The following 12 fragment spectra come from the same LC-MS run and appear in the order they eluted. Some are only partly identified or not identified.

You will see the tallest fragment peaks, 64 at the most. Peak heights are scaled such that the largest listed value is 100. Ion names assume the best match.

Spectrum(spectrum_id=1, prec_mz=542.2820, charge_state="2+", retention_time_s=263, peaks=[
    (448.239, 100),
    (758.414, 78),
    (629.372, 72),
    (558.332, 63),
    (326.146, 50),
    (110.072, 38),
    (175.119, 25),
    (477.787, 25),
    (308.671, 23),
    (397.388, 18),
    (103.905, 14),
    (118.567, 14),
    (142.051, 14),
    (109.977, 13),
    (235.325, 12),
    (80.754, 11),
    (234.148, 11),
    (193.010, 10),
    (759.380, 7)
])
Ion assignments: 175.119 -> y1 +R, 558.332 -> y5, 629.372 -> y6 +A, 758.414 -> y7 +E, 448.239 -> y8^2 +H, 326.146 -> b3 +TSH, 110.072 -> imm H
Suggested sequence: TSHEAPGTKR
Estimated confidence: secure
Molecular formula: C44H74N16O16 | Mass error: +2.4 ppm | Explained intensity: 71% | Cleavages seen: 5 of 9 | Source protein: Leucine-rich repeat-containing protein 41 (LRRC41, Q15345) | Protein positions: 347-356 | Stretches of unproven order: T1-S2, P6-K9

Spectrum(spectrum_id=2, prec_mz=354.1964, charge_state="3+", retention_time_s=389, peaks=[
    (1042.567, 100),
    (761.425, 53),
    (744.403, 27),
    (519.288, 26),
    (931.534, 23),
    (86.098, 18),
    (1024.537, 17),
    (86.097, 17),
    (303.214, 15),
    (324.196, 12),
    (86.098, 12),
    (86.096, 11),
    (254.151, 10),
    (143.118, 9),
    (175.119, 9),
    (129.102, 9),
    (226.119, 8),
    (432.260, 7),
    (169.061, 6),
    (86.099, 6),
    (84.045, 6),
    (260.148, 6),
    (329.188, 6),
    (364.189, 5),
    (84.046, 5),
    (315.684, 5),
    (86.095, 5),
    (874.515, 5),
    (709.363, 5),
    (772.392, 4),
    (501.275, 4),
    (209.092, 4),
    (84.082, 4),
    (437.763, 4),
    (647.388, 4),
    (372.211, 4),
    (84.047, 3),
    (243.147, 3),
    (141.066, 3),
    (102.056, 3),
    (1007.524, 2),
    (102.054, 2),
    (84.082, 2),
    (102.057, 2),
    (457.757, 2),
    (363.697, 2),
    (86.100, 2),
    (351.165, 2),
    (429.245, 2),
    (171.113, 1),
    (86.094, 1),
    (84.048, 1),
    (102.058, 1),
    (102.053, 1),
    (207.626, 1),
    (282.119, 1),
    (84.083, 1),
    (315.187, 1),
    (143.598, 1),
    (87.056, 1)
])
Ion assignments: 175.119 -> y1 +R, 303.214 -> y2 +K, 432.260 -> y3 +E, 519.288 -> y4 +S, 260.148 -> y4^2, 647.388 -> y5 +K, 324.196 -> y5^2, 761.425 -> y6 +N, 874.515 -> y7 +I, 437.763 -> y7^2, 931.534 -> y8 +G, 143.598 -> y2-17^2, 207.626 -> y3-18^2, 501.275 -> y4-18, 315.187 -> y5-18^2, 315.684 -> y5-17^2, 744.403 -> y6-17, 372.211 -> y6-18^2, 429.245 -> y7-17^2, 457.757 -> y8-17^2, 169.061 -> b2-18, 102.054 -> a1, 143.118 -> int GI-28, 171.113 -> int GI, 243.147 -> int NK, 84.045 -> imm E-18, 84.082 -> imm K-17, 86.097 -> imm L/I, 87.056 -> imm N, 102.056 -> imm E
Suggested sequence: EGINKSEKR
Estimated confidence: secure
Molecular formula: C43H77N15O16 | Mass error: +0.1 ppm | Explained intensity: 51% | Cleavages seen: 8 of 8 | Source protein: Poly [ADP-ribose] polymerase 1 (PARP1, P09874) | Protein positions: 514-522 | Stretches of unproven order: none

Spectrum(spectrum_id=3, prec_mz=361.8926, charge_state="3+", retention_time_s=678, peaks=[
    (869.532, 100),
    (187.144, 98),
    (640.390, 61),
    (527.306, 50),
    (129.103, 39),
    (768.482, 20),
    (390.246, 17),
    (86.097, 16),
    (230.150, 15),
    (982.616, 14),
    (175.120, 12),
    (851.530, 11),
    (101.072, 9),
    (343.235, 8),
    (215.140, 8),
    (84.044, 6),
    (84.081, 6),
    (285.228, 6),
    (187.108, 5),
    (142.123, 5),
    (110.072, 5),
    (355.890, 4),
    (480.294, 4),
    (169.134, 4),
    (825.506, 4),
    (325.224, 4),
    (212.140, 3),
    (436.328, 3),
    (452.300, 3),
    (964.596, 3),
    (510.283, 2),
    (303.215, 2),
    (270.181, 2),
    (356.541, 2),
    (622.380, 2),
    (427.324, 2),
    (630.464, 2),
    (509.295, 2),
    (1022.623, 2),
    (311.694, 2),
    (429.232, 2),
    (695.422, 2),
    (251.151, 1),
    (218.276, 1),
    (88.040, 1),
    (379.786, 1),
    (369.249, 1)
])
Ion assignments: 175.120 -> y1 +R, 303.215 -> y2 +K, 390.246 -> y3 +S, 527.306 -> y4 +H, 640.390 -> y5 +I, 768.482 -> y6 +K, 869.532 -> y7 +T, 982.616 -> y8 +I, 215.140 -> b2 +TI, 509.295 -> y4-18, 510.283 -> y4-17, 622.380 -> y5-18, 311.694 -> y5-18^2, 851.530 -> y7-18, 270.181 -> b5-18^2, 187.144 -> a2, 355.890 -> parent-18^3, 212.140 -> int TK-18, 230.150 -> int TK, 251.151 -> int IH, 325.224 -> int ITK-18, 343.235 -> int ITK, 480.294 -> int TKIH, 84.081 -> imm K-17, 86.097 -> imm L/I, 110.072 -> imm H
Suggested sequence: TITKIHSKR
Estimated confidence: secure
Molecular formula: C47H86N16O13 | Mass error: -0.1 ppm | Explained intensity: 82% | Cleavages seen: 8 of 8 | Source protein: Selenocysteine insertion sequence-binding protein 2-like (SECISBP2L, Q93073) | Protein positions: 665-673 | Stretches of unproven order: none

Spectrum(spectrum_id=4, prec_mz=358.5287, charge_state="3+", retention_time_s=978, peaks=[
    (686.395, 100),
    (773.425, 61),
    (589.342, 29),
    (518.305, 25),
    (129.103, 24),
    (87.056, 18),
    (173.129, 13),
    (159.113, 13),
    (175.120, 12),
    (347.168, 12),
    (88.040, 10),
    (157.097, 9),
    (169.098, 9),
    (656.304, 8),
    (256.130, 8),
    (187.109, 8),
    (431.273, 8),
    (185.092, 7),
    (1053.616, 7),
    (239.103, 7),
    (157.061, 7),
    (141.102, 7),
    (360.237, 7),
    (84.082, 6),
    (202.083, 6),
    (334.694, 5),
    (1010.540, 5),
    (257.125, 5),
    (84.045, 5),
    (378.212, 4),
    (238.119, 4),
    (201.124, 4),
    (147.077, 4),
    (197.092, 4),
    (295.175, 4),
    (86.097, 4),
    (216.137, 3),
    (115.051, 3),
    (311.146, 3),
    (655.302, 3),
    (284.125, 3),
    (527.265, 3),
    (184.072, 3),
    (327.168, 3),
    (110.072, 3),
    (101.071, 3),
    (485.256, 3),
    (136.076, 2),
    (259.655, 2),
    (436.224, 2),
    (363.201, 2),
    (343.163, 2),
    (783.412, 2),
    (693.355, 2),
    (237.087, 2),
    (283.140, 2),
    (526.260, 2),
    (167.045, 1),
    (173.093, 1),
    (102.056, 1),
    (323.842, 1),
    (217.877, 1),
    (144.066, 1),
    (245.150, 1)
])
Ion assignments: 175.120 -> y1 +R, 360.237 -> y3 +GK, 431.273 -> y4 +A, 518.305 -> y5 +S, 259.655 -> y5^2, 589.342 -> y6 +A, 295.175 -> y6^2, 686.395 -> y7 +P, 773.425 -> y8 +S, 202.083 -> b2 +NS, 334.694 -> y7-18^2, 378.212 -> y8-18^2, 184.072 -> b2-18, 283.140 -> b3-18, 284.125 -> b3-17, 87.056 -> a1, 141.102 -> int PA-28, 157.097 -> int SP-28, 159.113 -> int SV-28, 169.098 -> int PA, 185.092 -> int SP, 187.109 -> int SV, 238.119 -> int SPA-18, 256.130 -> int SPA, 327.168 -> int PASA, 343.163 -> int SPAS, 84.082 -> imm K-17
Suggested sequence: NSVSPASAGKR
Estimated confidence: secure
Molecular formula: C43H76N16O16 | Mass error: +1.6 ppm | Explained intensity: 69% | Cleavages seen: 8 of 10 | Source protein: Protein LYRIC (MTDH, Q86UE4) | Protein positions: 305-315 | Stretches of unproven order: N1-S2, G9-K10

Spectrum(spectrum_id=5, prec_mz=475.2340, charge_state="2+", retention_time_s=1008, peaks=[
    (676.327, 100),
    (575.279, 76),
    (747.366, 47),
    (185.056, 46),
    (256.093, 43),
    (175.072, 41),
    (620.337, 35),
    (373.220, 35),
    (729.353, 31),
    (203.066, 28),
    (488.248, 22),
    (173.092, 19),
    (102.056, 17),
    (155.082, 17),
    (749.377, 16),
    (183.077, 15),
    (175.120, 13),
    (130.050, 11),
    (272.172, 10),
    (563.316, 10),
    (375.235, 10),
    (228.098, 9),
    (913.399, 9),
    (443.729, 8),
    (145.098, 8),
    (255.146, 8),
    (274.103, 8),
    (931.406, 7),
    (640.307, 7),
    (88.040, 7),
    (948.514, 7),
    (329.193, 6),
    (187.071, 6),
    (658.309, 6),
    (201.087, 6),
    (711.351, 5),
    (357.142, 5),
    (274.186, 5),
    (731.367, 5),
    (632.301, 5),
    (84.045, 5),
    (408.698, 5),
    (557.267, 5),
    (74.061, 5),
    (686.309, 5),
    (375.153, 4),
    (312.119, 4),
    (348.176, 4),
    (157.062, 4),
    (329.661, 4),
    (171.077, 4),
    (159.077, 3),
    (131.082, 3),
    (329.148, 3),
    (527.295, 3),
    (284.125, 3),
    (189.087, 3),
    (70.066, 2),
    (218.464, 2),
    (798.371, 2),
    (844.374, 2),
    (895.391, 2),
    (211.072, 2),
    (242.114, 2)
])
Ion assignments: 175.120 -> y1 +R, 274.186 -> y2 +V, 375.235 -> y3 +T, 563.316 -> y5 +ST, 620.337 -> y6 +G, 749.377 -> y7 +E, 201.087 -> b2 +EA, 731.367 -> y7-18, 183.077 -> b2-18, 312.119 -> b3-18, 102.056 -> a1, 173.092 -> a2, 74.061 -> imm T, 84.045 -> imm E-18
Suggested sequence: EAEGSTTVR
Estimated confidence: secure
Molecular formula: C37H64N12O17 | Mass error: +2.3 ppm | Explained intensity: 19% | Cleavages seen: 6 of 8 | Source protein: Serine/threonine-protein phosphatase 2B catalytic subunit gamma isoform (PPP3CC, P48454) | Protein positions: 378-386 | Stretches of unproven order: E1-A2, S5-T6

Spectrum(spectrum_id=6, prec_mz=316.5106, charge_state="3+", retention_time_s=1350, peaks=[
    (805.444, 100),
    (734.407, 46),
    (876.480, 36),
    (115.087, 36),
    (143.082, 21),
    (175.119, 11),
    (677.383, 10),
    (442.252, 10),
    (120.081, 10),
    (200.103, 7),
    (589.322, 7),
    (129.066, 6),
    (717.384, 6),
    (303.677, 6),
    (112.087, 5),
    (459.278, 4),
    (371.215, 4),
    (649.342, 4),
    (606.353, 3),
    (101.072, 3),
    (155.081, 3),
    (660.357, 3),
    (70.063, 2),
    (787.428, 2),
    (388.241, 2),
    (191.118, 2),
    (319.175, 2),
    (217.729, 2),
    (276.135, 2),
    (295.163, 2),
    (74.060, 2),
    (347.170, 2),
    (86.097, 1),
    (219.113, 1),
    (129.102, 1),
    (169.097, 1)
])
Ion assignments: 175.119 -> y1 +R, 388.241 -> y3 +GR, 459.278 -> y4 +A, 606.353 -> y5 +F, 303.677 -> y5^2, 677.383 -> y6 +A, 734.407 -> y7 +G, 805.444 -> y8 +A, 876.480 -> y9 +A, 143.082 -> b2 +AA, 371.215 -> y3-17, 442.252 -> y4-17, 589.322 -> y5-17, 295.163 -> y5-17^2, 660.357 -> y6-17, 717.384 -> y7-17, 115.087 -> a2, 101.072 -> int AG-28, 129.066 -> int AG, 191.118 -> int AF-28, 200.103 -> int AAG, 219.113 -> int AF, 276.135 -> int GAF, 347.170 -> int AGAF, 112.087 -> imm R-17, 120.081 -> imm F
Suggested sequence: AAAGAFAGRR
Estimated confidence: secure
Molecular formula: C40H66N16O11 | Mass error: +0.3 ppm | Explained intensity: 94% | Cleavages seen: 8 of 9 | Source protein: Solute carrier family 15 member 4 (SLC15A4, Q8N697) | Protein positions: 25-34 | Stretches of unproven order: G8-R9

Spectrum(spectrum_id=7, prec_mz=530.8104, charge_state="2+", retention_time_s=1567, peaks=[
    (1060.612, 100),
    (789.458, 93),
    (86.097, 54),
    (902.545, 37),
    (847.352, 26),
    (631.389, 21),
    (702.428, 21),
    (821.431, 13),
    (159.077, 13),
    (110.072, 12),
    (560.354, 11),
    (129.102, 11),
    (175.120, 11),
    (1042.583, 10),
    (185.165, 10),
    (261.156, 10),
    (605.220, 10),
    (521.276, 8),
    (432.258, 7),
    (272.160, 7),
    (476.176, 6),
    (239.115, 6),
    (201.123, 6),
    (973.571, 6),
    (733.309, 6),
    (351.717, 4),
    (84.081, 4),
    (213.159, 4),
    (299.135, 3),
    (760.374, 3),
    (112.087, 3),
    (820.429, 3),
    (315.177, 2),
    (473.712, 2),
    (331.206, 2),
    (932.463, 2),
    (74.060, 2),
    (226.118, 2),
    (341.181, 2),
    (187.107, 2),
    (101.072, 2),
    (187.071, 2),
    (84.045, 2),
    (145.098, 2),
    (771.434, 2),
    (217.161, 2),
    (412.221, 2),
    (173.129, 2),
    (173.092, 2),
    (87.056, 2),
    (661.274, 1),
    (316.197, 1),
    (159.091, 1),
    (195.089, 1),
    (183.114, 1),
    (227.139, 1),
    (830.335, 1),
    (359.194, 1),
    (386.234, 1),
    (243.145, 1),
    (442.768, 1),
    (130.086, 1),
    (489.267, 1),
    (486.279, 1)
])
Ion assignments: 175.120 -> y1 +R, 331.206 -> y3 +GV, 432.258 -> y4 +T, 560.354 -> y5 +K, 631.389 -> y6 +A, 316.197 -> y6^2, 702.428 -> y7 +A, 351.717 -> y7^2, 789.458 -> y8 +S, 902.545 -> y9 +I, 973.571 -> y10 +A, 159.077 -> b2 +SA, 272.160 -> b3 +I, 359.194 -> b4 +S, 386.234 -> y8-18^2, 442.768 -> y9-18^2, 341.181 -> b4-18, 412.221 -> b5-18, 1060.612 -> parent, 173.129 -> int IS-28, 183.114 -> int IS-18, 201.123 -> int IS, 74.060 -> imm T, 84.081 -> imm K-17, 86.097 -> imm L/I, 112.087 -> imm R-17
Suggested sequence: SAISAAKTGVR
Estimated confidence: secure
Molecular formula: C44H81N15O15 | Mass error: +2.4 ppm | Explained intensity: 70% | Cleavages seen: 9 of 10 | Source protein: Nucleolar and spindle-associated protein 1 (NUSAP1, Q9BXS6) | Protein positions: 273-283 | Stretches of unproven order: G9-V10

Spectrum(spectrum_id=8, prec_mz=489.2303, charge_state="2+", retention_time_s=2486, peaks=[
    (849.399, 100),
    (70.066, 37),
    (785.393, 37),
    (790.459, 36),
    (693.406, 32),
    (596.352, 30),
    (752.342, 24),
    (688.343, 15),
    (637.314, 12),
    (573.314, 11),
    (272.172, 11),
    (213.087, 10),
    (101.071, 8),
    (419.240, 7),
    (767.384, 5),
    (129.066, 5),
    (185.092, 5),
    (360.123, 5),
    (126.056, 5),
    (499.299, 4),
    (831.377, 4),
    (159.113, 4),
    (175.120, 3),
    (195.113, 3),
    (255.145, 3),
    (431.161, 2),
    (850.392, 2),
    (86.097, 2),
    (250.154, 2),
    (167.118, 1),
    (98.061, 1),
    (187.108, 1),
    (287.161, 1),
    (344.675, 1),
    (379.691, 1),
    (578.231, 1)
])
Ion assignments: 175.120 -> y1 +R, 272.172 -> y2 +P, 419.240 -> y3 +F, 637.314 -> y5 +M[Oxidation]A, 752.342 -> y6 +D, 849.399 -> y7 +P, 129.066 -> b2 +GA, 255.145 -> y2-17, 573.314 -> y5-64, 688.343 -> y6-64, 785.393 -> y7-64, 831.377 -> y7-18, 101.071 -> a2, 185.092 -> int PD-28, 213.087 -> int PD, 360.123 -> int PDM[Oxidation], 431.161 -> int APDM[Oxidation], 578.231 -> int PDM[Oxidation]AF, 70.066 -> imm P
Suggested sequence: GAPDM[Oxidation]AFPR
Estimated confidence: secure
Molecular formula: C42H64N12O13S | Mass error: +2.4 ppm | Explained intensity: 70% | Cleavages seen: 6 of 8 | Source protein: Cytochrome c oxidase subunit 1 (MT-CO1, P00395) | Protein positions: 88-96 | Stretches of unproven order: G1-A2, M5-A6

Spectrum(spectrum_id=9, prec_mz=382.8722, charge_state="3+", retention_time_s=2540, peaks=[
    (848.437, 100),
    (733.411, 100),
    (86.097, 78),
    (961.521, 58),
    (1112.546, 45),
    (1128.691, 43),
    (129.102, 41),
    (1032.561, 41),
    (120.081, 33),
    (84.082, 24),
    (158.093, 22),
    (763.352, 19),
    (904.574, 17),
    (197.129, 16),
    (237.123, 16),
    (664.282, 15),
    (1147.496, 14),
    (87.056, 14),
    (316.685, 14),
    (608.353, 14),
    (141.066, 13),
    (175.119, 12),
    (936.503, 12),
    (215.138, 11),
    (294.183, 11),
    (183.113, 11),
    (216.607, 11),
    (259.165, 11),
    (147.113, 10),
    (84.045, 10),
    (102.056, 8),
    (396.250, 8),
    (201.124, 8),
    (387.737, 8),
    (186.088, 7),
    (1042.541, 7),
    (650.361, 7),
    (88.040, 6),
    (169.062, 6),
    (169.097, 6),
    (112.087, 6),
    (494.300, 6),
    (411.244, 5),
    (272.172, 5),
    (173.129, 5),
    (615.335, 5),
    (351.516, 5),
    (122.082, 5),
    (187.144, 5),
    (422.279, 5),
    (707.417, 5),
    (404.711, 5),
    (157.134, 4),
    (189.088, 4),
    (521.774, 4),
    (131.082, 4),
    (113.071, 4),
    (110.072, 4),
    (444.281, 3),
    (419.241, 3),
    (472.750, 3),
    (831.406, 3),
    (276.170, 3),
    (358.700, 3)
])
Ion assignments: 175.119 -> y1 +R, 272.172 -> y2 +P, 419.241 -> y3 +F, 316.685 -> y5^2 +GR, 733.411 -> y6 +T, 848.437 -> y7 +D, 961.521 -> y8 +I, 1032.561 -> y9 +A, 186.088 -> b2 +NA, 615.335 -> y5-17, 358.700 -> y6-17^2, 831.406 -> y7-17, 472.750 -> y8-17^2, 169.062 -> b2-17, 87.056 -> a1, 158.093 -> a2, 86.097 -> imm L/I, 88.040 -> imm D, 112.087 -> imm R-17, 120.081 -> imm F
Suggested sequence: NAIDTGRFPR
Estimated confidence: secure
Molecular formula: C49H79N17O15 | Mass error: +0.5 ppm | Explained intensity: 52% | Cleavages seen: 8 of 9 | Source protein: COMM domain-containing protein 10 (COMMD10, Q9Y6G5) | Protein positions: 23-32 | Stretches of unproven order: G6-R7

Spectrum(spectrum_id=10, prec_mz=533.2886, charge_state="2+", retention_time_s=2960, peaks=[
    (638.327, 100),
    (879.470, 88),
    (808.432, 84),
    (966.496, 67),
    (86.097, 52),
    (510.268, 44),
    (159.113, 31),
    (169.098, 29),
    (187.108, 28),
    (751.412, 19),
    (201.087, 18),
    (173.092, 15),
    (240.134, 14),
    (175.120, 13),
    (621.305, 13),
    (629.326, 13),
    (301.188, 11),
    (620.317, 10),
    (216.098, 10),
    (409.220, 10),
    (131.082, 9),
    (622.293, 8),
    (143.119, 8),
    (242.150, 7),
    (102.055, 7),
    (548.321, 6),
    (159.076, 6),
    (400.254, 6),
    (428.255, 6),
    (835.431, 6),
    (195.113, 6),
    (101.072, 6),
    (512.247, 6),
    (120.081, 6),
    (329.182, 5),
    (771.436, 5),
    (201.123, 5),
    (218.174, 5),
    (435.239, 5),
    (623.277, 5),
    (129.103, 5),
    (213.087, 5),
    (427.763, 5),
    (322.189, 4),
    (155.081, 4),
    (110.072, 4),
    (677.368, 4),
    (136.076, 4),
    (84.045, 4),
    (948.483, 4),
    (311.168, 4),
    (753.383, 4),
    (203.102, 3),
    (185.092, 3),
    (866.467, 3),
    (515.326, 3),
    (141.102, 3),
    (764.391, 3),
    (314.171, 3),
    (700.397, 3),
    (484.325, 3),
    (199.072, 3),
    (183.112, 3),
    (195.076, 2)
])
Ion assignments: 175.120 -> y1 +R, 322.189 -> y2 +F, 409.220 -> y3 +S, 510.268 -> y4 +T, 638.327 -> y5 +Q, 751.412 -> y6 +I, 808.432 -> y7 +G, 879.470 -> y8 +A, 966.496 -> y9 +S, 187.108 -> b2 +VS, 428.255 -> b5 +AGI, 620.317 -> y5-18, 621.305 -> y5-17, 948.483 -> y9-18, 169.098 -> b2-18, 240.134 -> b3-18, 159.113 -> a2, 400.254 -> a5, 131.082 -> int SA-28, 159.076 -> int SA, 216.098 -> int SAG, 242.150 -> int IQ, 329.182 -> int SAGI, 84.045 -> imm Q-17, 86.097 -> imm L/I, 101.072 -> imm Q, 120.081 -> imm F
Suggested sequence: VSAGIQTSFR
Estimated confidence: secure
Molecular formula: C46H76N14O15 | Mass error: +1.1 ppm | Explained intensity: 77% | Cleavages seen: 9 of 9 | Source protein: Probable ATP-dependent RNA helicase DDX5 (DDX5, P17844) | Protein positions: 550-559 | Stretches of unproven order: none
Likely also present: ETASELLM[Oxidation]R, charge 2, m/z 533.27; its peaks: 435.239 -> y3, 548.321 -> y4, 677.368 -> y5, 835.431 -> y7

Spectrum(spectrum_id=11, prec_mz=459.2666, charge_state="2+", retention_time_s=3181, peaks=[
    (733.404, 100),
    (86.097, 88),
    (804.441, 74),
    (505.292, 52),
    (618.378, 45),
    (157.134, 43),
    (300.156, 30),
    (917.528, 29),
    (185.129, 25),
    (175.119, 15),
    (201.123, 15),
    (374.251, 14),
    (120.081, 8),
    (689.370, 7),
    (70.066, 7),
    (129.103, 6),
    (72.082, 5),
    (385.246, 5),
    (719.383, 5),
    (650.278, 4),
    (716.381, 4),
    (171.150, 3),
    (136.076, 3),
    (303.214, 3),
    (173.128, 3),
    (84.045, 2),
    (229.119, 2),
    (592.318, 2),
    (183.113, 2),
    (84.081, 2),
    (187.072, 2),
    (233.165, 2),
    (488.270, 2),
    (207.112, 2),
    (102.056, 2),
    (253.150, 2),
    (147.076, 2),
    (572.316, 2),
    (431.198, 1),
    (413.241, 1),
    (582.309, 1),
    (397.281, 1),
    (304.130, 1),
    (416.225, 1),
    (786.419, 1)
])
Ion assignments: 175.119 -> y1 +R, 303.214 -> y2 +K, 374.251 -> y3 +A, 505.292 -> y4 +M, 253.150 -> y4^2, 618.378 -> y5 +I, 733.404 -> y6 +D, 804.441 -> y7 +A, 185.129 -> b2 +LA, 300.156 -> b3 +D, 413.241 -> b4 +I, 488.270 -> y4-17, 716.381 -> y6-17, 157.134 -> a2, 385.246 -> a4, 917.528 -> parent, 187.072 -> int AD, 201.123 -> int DI-28, 229.119 -> int DI, 431.198 -> int ADIM, 84.081 -> imm K-17, 86.097 -> imm L/I
Suggested sequence: LADIMAKR
Estimated confidence: secure
Molecular formula: C39H72N12O11S | Mass error: +2.4 ppm | Explained intensity: 88% | Cleavages seen: 7 of 7 | Source protein: Large ribosomal subunit protein eL24 (RPL24, P83731) | Protein positions: 87-94 | Stretches of unproven order: none

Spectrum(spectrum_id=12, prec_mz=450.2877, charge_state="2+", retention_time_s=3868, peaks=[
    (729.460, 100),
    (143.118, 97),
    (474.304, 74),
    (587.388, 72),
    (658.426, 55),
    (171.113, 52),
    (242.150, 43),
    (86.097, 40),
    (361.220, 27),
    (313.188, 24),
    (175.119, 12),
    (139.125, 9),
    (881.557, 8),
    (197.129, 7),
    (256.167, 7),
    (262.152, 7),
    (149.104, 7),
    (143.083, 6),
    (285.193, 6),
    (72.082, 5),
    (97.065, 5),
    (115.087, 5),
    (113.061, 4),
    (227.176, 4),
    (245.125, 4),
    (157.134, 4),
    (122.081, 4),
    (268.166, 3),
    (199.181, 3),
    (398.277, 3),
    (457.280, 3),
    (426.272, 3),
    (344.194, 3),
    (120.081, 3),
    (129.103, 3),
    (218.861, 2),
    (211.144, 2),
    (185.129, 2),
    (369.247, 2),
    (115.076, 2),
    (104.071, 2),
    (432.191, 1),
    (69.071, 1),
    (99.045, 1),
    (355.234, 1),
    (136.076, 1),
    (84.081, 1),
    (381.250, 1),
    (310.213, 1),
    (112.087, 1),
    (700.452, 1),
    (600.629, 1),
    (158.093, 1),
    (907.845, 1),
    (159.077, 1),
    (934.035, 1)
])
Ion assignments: 175.119 -> y1 +R, 262.152 -> y2 +S, 474.304 -> y4 +VL, 587.388 -> y5 +I, 658.426 -> y6 +A, 729.460 -> y7 +A, 171.113 -> b2 +GI, 242.150 -> b3 +A, 313.188 -> b4 +A, 426.272 -> b5 +I, 158.093 -> y1-17, 245.125 -> y2-17, 457.280 -> y4-17, 285.193 -> y5-18^2, 143.118 -> a2, 398.277 -> a5, 115.087 -> int AA-28, 143.083 -> int AA, 157.134 -> int IA-28, 185.129 -> int IA, 256.167 -> int IAA, 355.234 -> int AAIV, 72.082 -> imm V, 86.097 -> imm L/I, 112.087 -> imm R-17
Suggested sequence: GIAAIVLSR
Estimated confidence: favoured
Not ruled out: GIAAILVSR (outside chance)

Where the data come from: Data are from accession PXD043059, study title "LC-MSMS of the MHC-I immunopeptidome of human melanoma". Material from Homo sapiens was analysed. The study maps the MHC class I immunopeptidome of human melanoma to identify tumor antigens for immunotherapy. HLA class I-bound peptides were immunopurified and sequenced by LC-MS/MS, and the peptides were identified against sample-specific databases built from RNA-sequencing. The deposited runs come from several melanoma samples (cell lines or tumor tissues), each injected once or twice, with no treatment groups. Experimental condition: extract: MHC class I immunoprecipitated peptides. Measurement was carried out with no protease digestion. Spectra from orbitrap.